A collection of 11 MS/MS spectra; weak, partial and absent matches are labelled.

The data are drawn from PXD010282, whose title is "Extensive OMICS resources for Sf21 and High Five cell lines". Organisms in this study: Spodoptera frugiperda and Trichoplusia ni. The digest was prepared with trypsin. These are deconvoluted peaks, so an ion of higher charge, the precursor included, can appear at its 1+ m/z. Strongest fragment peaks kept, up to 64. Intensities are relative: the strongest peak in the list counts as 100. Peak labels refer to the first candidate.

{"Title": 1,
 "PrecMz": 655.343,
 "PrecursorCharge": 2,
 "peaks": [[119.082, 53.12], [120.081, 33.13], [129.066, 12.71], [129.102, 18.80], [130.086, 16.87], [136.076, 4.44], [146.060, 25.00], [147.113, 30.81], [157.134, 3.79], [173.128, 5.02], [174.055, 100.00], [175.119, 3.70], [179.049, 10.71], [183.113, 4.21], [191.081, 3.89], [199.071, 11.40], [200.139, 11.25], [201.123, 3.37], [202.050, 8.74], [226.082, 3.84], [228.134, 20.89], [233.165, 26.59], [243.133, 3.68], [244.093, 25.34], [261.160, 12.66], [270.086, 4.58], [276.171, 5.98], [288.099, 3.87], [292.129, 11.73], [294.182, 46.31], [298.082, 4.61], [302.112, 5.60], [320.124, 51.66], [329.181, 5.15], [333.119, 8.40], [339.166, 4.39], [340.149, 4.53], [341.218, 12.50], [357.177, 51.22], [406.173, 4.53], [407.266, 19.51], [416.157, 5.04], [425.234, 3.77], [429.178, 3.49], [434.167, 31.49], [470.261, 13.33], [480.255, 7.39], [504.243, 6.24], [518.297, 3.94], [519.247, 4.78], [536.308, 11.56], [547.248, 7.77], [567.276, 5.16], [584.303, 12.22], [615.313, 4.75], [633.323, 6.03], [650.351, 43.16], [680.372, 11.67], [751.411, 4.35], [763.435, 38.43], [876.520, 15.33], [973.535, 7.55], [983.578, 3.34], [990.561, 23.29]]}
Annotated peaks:
y1 +K	147.113
y2 +F	294.182
y3 +L	407.266
y4 +E	536.308
y5 +N	650.351
y6 +I	763.435
y7 +L	876.520
y8 +N	990.561
b2 +TW(+31.99)	320.124
b3 +N	434.167
b4 +L	547.248
y1-H2O	129.102
y1-NH3	130.086
y2-H2O	276.171
y4-H2O	518.297
y5-NH3	633.323
y8-NH3	973.535
b2-H2O	302.112
b3-H2O	416.157
a2	292.129
a3	406.173
int(NL-CO)	200.139
int(NE-H2O)	226.082
int(NL)	228.134
int(LF-CO)	233.165
int(EL)	243.133
int(NE)	244.093
int(LF)	261.160
int(W(+31.99)N)	333.119
int(INE-H2O)	339.166
int(NLI)	341.218
int(INE)	357.177
int(LINE)	470.261
int(NELF)	504.243
imm F	120.081
Hits:
* TW(+31.99)NLINELFK (prob. 90%)
Bonds covered: 8 of 9
Precursor neutral mass: 1308.671 Da
Residues whose order the peaks leave open: T1-W2

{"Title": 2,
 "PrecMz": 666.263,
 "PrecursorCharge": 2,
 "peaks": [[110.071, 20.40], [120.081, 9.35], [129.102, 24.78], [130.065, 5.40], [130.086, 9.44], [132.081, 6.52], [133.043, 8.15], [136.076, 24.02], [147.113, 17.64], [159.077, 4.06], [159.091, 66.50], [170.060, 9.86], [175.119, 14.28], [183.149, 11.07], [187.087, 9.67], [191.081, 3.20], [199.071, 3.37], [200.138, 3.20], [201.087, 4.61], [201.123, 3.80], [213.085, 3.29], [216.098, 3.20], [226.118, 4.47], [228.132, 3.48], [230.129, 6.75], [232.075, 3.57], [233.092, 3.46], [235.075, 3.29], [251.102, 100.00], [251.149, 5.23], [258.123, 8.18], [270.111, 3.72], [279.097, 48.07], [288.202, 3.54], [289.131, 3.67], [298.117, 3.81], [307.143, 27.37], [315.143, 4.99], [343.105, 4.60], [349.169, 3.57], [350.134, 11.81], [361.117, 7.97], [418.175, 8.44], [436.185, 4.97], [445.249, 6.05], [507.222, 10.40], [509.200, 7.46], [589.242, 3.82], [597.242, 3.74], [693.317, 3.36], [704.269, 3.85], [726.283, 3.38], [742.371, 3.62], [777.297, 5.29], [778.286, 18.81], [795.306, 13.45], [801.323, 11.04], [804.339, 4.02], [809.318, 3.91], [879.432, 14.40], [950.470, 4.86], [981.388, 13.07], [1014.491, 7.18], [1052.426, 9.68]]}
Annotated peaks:
y1 +K	147.113
y2 +C(+57.02)	307.143
y3 +E	436.185
y4 +A	507.222
y6 +QC(+57.02)	795.306
y7 +W	981.388
y8 +A	1052.426
b2 +DY	279.097
b3 +A	350.134
y1-H2O	129.102
y1-NH3	130.086
y2-H2O	289.131
y3-H2O	418.175
y6-H2O	777.297
y6-NH3	778.286
a2	251.102
int(AE)	201.087
int(AW-CO)	230.129
int(C(+57.02)A)	232.075
int(AW)	258.123
int(WQ)	315.143
int(C(+57.02)AE-H2O)	343.105
int(C(+57.02)AE)	361.117
imm C(cam)	133.043
imm Y	136.076
imm W	159.091
Hits:
* DYAWQC(+57.02)AEC(+57.02)K picked at isotope +1 (prob. 99%)
Bonds covered: 7 of 9
Precursor neutral mass: 1330.511 Da (M+1 peak)
Residues whose order the peaks leave open: D1-Y2, Q5-C6

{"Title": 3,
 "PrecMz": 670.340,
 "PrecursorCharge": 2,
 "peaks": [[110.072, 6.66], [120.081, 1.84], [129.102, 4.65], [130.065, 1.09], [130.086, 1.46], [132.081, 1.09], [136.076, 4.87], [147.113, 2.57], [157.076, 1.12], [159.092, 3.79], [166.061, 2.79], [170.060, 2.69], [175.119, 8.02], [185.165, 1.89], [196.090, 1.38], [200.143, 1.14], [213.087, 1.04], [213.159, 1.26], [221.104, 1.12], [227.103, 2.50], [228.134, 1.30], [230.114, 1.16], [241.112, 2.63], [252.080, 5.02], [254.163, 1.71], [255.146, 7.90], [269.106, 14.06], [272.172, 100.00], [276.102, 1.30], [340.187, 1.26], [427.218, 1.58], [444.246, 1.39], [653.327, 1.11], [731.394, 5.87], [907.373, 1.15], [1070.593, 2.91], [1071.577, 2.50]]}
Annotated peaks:
y1 +K	147.113
y7	731.394
y10 +PEI	1070.593
b2 +MH	269.106
y1-H2O	129.102
y1-NH3	130.086
a2	241.112
imm H	110.072
Hits:
* MHPEIPSELSAK picked at isotope +1 (prob. 55%)
Precursor neutral mass: 1338.665 Da (M+1 peak)

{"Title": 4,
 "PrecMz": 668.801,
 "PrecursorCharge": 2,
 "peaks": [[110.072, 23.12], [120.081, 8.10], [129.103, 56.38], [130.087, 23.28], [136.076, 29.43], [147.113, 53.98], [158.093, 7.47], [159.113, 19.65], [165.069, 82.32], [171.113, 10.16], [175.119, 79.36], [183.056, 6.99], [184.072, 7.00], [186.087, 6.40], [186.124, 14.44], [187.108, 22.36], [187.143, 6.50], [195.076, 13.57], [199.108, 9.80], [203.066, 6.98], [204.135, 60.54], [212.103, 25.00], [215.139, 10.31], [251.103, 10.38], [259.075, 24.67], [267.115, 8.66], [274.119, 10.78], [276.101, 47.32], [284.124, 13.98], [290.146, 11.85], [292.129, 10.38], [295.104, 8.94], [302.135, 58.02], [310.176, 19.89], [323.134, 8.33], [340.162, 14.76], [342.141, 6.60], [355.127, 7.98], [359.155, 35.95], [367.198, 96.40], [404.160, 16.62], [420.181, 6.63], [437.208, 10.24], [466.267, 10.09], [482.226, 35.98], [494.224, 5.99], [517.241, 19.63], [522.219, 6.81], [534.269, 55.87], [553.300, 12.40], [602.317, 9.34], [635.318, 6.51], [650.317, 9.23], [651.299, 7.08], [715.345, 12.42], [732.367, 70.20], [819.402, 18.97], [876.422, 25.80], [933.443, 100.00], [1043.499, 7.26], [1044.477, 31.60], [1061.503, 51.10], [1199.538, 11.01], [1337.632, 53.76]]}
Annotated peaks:
y1 +R	175.119
y2 +D	290.146
y4 +PF	534.269
y5 +T	635.318
y6 +P	732.367
y7 +S	819.402
y8 +G	876.422
y9 +G	933.443
y10 +Q	1061.503
b2 +M(+15.99)Q	276.101
b3 +Q	404.160
y1-NH3	158.093
y4-NH3	517.241
y6-NH3	715.345
y10-H2O	1043.499
y10-NH3	1044.477
b2-CH4SO	212.103
b2-NH3	259.075
b3-CH4SO	340.162
imm F	120.081
Hits:
* M(+15.99)QQGGSPTPFDR (prob. 99%)
Bonds covered: 9 of 11
Precursor neutral mass: 1335.587 Da
Peptide ends: one end was not made by the enzyme
Residues whose order the peaks leave open: M1-Q2, P9-F10

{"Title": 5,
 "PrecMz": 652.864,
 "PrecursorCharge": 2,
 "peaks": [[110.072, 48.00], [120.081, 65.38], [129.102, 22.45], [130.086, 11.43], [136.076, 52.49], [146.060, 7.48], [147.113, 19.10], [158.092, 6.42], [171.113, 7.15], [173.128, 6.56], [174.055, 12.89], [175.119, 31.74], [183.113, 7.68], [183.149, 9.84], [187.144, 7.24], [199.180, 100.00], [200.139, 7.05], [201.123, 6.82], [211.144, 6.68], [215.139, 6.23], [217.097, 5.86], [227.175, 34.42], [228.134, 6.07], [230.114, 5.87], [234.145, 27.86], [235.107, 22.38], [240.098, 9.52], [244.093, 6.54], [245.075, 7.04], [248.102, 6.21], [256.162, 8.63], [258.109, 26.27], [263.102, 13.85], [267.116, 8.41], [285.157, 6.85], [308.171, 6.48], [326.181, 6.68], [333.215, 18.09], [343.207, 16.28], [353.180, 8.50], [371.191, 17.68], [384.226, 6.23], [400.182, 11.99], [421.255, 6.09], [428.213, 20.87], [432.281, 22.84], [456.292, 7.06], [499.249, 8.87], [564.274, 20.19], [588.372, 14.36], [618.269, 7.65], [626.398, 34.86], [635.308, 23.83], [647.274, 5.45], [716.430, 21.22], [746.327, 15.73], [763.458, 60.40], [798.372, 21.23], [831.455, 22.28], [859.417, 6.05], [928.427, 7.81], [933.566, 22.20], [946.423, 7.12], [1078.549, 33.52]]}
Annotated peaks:
y1 +K	147.113
y2 +S	234.145
y3 +V	333.215
y4 +V	432.281
y6 +GV	588.372
y8 +GA	716.430
y9 +D	831.455
y11 +GW(+3.99)	1078.549
b2 +IL	227.175
y1-H2O	129.102
y1-NH3	130.086
a2	199.180
int(AGV)	228.134
int(DGA)	244.093
int(GAGV)	285.157
Hits:
* ILGW(+3.99)DGAGVVVSK (prob. 90%)
Bonds covered: 8 of 12
Precursor neutral mass: 1303.713 Da
Residues whose order the peaks leave open: G3-W4, G6-A7, G8-V9

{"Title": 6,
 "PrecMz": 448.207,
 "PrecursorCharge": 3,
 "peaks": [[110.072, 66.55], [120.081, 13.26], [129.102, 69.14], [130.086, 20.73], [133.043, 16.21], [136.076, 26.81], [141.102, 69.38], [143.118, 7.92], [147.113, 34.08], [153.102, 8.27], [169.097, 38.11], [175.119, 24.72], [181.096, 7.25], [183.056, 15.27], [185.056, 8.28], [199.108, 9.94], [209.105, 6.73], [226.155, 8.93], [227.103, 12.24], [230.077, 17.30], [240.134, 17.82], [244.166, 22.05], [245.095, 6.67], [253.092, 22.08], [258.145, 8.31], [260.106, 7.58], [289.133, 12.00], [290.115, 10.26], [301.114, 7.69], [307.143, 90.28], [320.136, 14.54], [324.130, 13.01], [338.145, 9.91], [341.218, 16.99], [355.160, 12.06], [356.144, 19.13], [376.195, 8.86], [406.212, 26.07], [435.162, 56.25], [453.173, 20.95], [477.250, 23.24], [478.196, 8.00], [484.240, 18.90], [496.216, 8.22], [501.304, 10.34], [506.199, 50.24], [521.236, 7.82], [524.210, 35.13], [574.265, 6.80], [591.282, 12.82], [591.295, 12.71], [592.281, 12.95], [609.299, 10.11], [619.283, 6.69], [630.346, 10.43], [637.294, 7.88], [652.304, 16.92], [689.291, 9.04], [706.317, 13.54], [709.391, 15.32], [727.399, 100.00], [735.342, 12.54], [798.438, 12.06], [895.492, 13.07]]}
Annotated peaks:
y1 +K	147.113
y2 +C(+57.02)	307.143
y3 +V	406.212
y4 +A	477.250
y5 +N	591.295
y6 +N(+0.98)	706.317
b3 +EAH	338.145
b4 +D	453.173
b5 +A	524.210
b6 +L	637.294
y1-H2O	129.102
y1-NH3	130.086
y2-H2O	289.133
y2-NH3	290.115
y5-NH3	574.265
y6-NH3	689.291
b3-H2O	320.136
b4-H2O	435.162
b5-H2O	506.199
b6-H2O	619.283
a5	496.216
a6	609.299
int(N(+0.98)NA)	301.114
int(AHD)	324.130
imm H	110.072
imm C(cam)	133.043
Hits:
* EAHDALN(+0.98)NAVC(+57.02)K (prob. 55%)
* EAHDALNN(+0.98)AVC(+57.02)K (prob. 45%)
Positional isomers that this scan does not fully resolve.
Precursor neutral mass: 1341.599 Da

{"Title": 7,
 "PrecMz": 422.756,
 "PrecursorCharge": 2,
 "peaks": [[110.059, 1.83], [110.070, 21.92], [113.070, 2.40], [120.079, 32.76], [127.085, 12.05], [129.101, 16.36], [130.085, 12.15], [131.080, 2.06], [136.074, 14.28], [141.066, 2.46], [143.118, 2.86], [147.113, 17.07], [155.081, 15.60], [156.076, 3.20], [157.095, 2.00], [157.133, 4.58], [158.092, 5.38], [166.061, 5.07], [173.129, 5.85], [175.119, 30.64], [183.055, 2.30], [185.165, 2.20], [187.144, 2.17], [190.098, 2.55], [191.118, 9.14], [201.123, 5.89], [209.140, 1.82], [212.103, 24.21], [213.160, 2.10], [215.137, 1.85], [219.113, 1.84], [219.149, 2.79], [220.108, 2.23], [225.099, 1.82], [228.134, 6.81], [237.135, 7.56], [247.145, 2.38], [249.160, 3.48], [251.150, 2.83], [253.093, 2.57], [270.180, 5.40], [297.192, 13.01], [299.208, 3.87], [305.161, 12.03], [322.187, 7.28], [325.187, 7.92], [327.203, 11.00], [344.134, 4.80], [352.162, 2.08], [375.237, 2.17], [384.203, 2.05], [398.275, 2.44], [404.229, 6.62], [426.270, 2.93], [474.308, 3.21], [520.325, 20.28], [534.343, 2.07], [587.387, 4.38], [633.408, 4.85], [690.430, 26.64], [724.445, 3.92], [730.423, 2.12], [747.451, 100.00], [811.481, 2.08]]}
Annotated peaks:
y1 +R	175.119
y2 +F	322.187
y4 +VV	520.325
y5 +L	633.408
y6 +G	690.430
y7 +G	747.451
b2 +PG	155.081
b3 +G	212.103
b4 +L	325.187
y1-NH3	158.092
y2-NH3	305.161
y3-NH3	404.229
y7-NH3	730.423
a2	127.085
a4	297.192
int(LV-CO)	185.165
int(LV)	213.160
int(VF-CO)	219.149
int(GGL)	228.134
int(VF)	247.145
int(GLV)	270.180
int(GGLV)	327.203
imm F	120.079
Hits:
* PGGLVVFR (prob. 99%)
Bonds covered: 6 of 7
Precursor neutral mass: 843.497 Da
Residues whose order the peaks leave open: none

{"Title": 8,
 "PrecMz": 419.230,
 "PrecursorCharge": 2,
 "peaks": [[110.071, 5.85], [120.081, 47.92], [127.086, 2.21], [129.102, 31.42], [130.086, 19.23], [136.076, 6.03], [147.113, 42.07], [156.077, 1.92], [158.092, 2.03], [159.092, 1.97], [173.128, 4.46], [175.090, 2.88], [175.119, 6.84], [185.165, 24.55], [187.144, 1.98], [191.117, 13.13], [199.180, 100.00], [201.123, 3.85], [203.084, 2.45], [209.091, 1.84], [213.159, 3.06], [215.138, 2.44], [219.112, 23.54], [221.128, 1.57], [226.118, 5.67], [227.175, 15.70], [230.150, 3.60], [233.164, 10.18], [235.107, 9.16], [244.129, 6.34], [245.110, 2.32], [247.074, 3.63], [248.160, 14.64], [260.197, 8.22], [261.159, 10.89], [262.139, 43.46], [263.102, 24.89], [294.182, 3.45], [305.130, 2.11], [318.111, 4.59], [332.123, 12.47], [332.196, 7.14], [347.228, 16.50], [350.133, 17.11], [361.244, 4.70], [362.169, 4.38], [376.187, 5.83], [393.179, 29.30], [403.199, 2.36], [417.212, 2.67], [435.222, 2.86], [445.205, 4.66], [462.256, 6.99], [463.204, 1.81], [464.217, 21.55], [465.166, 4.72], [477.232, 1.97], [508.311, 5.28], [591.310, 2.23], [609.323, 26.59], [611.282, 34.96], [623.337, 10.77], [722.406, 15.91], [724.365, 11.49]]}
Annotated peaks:
y1 +K	147.113
y2 +D	262.139
y3 +M	393.179
y4 +A	464.217
y5 +F	611.282
y6 +L	724.365
b2 +LL	227.175
y1-H2O	129.102
y1-NH3	130.086
y2-H2O	244.129
y2-NH3	245.110
a2	199.180
int(AM-CO)	175.090
int(FA-CO)	191.117
int(AM)	203.084
int(FA)	219.112
int(LF-CO)	233.164
int(MD)	247.074
int(LF)	261.159
int(AMD)	318.111
int(LFA)	332.196
imm F	120.081
Hits:
* LLFAMDK (prob. 95%)
Bonds covered: 6 of 6
Precursor neutral mass: 836.445 Da
Residues whose order the peaks leave open: none

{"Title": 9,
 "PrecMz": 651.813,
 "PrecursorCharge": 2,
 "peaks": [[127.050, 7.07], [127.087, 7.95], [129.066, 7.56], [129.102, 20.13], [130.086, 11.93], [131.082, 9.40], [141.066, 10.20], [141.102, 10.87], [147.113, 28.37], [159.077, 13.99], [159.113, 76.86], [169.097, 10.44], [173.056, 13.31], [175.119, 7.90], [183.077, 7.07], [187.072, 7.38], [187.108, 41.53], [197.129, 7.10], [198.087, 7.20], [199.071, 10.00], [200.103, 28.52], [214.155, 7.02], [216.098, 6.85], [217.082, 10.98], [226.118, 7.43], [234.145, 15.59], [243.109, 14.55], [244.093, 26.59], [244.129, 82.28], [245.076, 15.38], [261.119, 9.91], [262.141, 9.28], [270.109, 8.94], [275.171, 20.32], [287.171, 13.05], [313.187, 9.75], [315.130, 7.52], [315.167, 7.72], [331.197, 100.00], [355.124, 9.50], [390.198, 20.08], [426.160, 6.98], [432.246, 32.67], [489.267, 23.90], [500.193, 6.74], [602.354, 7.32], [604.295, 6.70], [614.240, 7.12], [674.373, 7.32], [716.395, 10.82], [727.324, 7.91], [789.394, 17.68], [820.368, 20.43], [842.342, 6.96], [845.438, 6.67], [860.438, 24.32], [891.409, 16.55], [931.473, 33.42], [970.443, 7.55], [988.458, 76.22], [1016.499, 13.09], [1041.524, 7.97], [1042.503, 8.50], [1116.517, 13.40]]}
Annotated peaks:
y1 +K	147.113
y2 +S	234.145
y3 +P	331.197
y4 +T	432.246
y6 +EI	674.373
y7 +D	789.394
y8 +A	860.438
y9 +A	931.473
b2 +GN(+0.98)	173.056
b3 +A	244.093
y1-H2O	129.102
y1-NH3	130.086
y3-H2O	313.187
y10-H2O	1041.524
y10-NH3	1042.503
b4-NH3	355.124
b5-NH3	426.160
a3	216.098
int(N(+0.98)AQ)	315.130
Hits:
* GN(+0.98)AQAADEITPSK (prob. 98%)
Bonds covered: 10 of 12
Precursor neutral mass: 1301.611 Da
Residues whose order the peaks leave open: G1-N2, E8-I9

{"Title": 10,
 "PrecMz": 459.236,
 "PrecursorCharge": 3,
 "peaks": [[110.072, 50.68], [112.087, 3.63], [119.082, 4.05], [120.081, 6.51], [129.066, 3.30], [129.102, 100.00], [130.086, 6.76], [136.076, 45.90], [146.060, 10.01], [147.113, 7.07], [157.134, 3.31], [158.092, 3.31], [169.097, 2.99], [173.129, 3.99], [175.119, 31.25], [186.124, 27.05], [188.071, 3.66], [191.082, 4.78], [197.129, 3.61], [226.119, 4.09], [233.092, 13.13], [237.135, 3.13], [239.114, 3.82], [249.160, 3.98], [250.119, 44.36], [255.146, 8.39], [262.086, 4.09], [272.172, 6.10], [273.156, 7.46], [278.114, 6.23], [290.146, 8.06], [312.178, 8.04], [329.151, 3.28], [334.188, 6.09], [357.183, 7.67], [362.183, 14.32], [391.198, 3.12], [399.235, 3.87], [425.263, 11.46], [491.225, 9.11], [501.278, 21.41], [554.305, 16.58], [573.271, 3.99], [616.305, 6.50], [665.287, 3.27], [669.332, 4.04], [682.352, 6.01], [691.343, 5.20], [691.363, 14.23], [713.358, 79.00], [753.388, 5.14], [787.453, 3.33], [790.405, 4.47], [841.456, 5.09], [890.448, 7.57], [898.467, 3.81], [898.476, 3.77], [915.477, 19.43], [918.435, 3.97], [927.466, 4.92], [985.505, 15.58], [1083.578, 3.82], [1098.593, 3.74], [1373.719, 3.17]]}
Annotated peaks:
y1 +R	175.119
y2 +P	272.172
y4 +QT	501.278
y5 +D	616.305
y6 +P	713.358
y6++	357.183
y7 +K	841.456
y8 +G	898.476
y9 +S	985.505
y10 +L	1098.593
b2 +NY	278.114
b3 +L	391.198
y1-NH3	158.092
y2-NH3	255.146
a2	250.119
int(SGK)	273.156
imm R-NH3	112.087
imm Y	136.076
Hits:
* NYLSGKPDQTPR (prob. 99%)
Bonds covered: 9 of 11
Precursor neutral mass: 1374.686 Da
Residues whose order the peaks leave open: N1-Y2, Q9-T10

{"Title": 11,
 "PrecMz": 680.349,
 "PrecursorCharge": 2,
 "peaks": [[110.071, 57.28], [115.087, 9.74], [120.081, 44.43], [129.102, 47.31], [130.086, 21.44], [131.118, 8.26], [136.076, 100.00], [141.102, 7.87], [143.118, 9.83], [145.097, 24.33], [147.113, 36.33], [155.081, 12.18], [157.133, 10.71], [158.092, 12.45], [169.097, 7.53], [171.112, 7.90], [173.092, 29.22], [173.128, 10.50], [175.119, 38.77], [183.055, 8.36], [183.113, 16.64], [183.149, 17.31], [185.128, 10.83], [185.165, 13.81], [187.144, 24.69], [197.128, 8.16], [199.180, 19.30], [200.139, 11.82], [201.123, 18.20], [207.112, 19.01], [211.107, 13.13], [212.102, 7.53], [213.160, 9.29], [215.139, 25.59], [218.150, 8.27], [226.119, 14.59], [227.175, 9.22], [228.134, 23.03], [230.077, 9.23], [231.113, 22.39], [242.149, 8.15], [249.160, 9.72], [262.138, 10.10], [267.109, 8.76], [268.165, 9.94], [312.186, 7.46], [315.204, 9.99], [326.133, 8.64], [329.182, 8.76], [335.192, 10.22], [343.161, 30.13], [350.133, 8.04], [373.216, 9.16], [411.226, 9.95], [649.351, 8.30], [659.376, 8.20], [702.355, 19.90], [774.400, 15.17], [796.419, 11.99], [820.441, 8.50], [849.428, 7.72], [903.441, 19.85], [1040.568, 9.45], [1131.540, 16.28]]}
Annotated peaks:
y1 +K	147.113
y3 +ST	335.192
y6 +NSL	649.351
y7 +F	796.419
b2 +TA	173.092
y1-H2O	129.102
y1-NH3	130.086
b2-H2O	155.081
b3-H2O	268.165
a2	145.097
imm F	120.081
imm Y	136.076
Hits:
* TALNYFNSLSTK picked at isotope +1 (prob. 60%)
* TALN(+0.98)YFNSLSTK (prob. 5%)
A deamidated peptide is hard to tell from a heavier isotope of the unmodified one.
Precursor neutral mass: 1358.683 Da (M+1 peak)